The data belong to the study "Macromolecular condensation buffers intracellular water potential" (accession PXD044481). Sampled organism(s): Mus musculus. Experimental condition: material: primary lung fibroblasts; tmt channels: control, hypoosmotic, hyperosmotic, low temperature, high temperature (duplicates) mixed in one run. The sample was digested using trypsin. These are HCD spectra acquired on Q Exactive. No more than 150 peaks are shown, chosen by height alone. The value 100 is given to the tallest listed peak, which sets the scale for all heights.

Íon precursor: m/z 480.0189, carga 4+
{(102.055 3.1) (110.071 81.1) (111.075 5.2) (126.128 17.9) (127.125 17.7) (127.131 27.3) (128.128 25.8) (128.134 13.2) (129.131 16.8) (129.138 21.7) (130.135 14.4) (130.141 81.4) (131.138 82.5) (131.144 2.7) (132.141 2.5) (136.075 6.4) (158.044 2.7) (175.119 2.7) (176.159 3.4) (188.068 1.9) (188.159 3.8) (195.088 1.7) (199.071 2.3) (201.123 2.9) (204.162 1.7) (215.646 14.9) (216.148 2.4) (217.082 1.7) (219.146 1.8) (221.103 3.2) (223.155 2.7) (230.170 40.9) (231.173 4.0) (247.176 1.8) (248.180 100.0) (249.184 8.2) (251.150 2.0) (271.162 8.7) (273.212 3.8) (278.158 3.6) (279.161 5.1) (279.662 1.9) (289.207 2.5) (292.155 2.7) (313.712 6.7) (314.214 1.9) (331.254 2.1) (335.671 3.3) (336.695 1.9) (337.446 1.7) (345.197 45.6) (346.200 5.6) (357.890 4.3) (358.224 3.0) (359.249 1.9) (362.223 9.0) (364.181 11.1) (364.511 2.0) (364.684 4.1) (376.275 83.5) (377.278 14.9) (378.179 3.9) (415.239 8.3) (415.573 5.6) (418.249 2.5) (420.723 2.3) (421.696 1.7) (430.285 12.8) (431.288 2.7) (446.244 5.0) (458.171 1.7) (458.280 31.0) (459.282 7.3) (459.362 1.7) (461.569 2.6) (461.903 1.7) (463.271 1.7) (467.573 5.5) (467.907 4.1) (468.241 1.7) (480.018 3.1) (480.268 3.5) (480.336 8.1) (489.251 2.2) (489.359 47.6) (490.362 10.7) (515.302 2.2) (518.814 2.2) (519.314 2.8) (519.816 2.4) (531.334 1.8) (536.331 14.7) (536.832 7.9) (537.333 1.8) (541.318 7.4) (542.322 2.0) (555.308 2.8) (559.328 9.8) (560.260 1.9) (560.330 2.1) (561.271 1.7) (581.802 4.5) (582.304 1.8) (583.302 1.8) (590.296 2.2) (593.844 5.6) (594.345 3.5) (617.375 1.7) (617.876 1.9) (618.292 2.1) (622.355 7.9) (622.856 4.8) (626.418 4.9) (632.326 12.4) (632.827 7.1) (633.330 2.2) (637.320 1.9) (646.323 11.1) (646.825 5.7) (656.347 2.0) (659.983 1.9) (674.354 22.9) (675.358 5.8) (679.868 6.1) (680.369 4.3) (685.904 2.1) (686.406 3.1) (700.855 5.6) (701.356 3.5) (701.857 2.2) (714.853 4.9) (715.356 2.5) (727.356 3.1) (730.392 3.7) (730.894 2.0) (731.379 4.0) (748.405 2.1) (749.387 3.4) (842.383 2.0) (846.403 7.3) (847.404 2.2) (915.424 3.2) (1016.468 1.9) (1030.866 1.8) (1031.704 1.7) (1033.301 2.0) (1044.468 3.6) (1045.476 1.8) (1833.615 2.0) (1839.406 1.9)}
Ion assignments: 175.119 is y1+, 679.868 is y12++, 730.392 is y13++, 345.197 is b1+, 458.280 is b2+, 559.328 is b3+, 541.318 is b3-H2O+, 430.285 is a2+, 531.334 is a3+, 480.018 is prec++++, 102.055 is imm E, 136.075 is imm Y, 230.170 is whole tag, 126.128 is tag reporter, 127.125 is tag reporter, 127.131 is tag reporter, 128.128 is tag reporter, 128.134 is tag reporter, 129.131 is tag reporter, 129.138 is tag reporter, 130.135 is tag reporter, 130.141 is tag reporter, 131.138 is tag reporter, 131.144 is tag reporter, 132.141 is tag reporter isotope, 231.173 is whole tag isotope, 346.200 is b1+ isotope, 431.288 is a2+ isotope, 459.282 is b2+ isotope, 480.268 is prec++++ isotope, 542.322 is b3-H2O+ isotope, 560.330 is b3+ isotope, 680.369 is y12++ isotope, 730.894 is y13++ isotope
Leading candidate: [+229.1629]-DLTYDPPTLLELAAR
Reliability: weak, 60%
Lower-ranked matches: [+229.1629]-DLTDYPPTLLELAAR - very weak, 30%
The peaks leave doubt about the order of one residue pair.